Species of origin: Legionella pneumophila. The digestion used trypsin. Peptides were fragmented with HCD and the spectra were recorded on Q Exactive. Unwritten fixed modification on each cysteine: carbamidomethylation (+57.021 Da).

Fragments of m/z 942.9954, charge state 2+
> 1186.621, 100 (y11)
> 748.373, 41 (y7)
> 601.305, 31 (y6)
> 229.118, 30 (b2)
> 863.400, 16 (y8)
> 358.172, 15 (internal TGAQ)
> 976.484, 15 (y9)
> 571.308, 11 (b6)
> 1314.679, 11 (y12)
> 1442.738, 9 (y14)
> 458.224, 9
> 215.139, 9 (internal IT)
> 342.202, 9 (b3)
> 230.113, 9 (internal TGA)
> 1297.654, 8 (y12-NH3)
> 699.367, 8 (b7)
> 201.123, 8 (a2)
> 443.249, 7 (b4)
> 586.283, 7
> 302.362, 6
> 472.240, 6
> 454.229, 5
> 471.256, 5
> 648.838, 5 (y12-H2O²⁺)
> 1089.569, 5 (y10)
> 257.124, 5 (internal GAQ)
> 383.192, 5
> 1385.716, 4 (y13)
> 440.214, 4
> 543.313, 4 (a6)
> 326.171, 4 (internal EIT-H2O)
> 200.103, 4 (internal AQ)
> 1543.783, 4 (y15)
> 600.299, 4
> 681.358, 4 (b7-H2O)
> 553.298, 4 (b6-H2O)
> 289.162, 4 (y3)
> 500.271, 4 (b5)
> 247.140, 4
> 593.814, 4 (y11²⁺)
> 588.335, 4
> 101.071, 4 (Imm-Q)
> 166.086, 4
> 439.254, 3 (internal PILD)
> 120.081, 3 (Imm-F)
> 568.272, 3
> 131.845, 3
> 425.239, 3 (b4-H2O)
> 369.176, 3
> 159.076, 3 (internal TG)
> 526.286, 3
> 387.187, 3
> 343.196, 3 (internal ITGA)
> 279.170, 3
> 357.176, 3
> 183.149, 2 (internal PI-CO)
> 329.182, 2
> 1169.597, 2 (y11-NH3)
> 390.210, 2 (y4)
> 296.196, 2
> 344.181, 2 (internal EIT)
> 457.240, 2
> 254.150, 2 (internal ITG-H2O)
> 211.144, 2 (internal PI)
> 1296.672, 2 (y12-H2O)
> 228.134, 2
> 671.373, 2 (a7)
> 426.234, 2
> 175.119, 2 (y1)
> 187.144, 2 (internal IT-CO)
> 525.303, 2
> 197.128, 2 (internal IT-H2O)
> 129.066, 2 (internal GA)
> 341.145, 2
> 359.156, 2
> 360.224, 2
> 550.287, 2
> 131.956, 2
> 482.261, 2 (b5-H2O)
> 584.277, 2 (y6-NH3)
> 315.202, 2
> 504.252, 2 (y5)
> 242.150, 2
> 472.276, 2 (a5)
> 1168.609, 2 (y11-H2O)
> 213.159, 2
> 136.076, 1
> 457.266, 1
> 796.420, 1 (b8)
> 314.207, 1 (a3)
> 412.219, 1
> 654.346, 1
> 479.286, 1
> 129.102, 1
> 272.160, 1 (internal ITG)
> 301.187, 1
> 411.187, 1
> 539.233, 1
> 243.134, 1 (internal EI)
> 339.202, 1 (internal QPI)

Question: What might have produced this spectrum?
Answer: VEITGAQPILDFPNTGGR (firm)

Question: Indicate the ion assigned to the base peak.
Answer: At m/z 1186.621 the ion is y11, which denotes the last 11 residues (PILDFPNTGGR), charge 1+.